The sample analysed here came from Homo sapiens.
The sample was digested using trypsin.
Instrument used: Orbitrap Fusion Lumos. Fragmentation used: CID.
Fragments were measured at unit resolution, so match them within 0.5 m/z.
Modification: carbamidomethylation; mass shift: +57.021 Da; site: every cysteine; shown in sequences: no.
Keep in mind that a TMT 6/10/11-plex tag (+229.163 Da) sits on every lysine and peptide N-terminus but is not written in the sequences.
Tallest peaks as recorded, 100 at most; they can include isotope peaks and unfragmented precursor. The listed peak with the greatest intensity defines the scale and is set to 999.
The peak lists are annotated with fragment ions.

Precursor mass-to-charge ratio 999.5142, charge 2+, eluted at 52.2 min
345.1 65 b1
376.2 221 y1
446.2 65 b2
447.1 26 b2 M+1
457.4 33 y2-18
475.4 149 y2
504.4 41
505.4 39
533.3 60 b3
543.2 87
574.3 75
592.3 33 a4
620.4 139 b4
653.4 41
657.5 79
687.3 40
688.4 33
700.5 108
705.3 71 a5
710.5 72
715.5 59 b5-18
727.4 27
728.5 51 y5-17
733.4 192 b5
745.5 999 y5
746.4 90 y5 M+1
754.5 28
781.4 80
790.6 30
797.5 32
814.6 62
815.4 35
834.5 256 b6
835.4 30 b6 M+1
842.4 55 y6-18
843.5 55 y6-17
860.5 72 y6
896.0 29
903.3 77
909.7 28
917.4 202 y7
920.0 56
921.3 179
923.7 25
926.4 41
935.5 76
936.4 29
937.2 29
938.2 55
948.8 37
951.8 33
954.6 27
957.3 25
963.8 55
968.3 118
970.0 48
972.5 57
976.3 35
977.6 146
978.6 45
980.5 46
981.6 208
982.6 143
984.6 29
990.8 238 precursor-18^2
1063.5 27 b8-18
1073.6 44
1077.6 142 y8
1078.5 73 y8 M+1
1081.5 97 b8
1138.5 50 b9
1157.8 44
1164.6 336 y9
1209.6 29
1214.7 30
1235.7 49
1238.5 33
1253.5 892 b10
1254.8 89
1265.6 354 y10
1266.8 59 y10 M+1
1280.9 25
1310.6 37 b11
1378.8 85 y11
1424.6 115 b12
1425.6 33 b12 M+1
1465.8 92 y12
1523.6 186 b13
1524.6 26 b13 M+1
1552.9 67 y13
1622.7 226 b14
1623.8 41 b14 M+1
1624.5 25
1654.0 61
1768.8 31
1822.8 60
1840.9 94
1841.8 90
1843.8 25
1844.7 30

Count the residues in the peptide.
It contains 15 residues.

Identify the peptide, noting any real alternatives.
DTSSITSCGDGNVVK 99%

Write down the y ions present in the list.
y1, y2, y5, y6, y7, y8, y9, y10, y11, y12 and y13.

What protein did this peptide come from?
Nuclear receptor coactivator 3 (NCOA3, Q9Y6Q9), residues 709 to 723.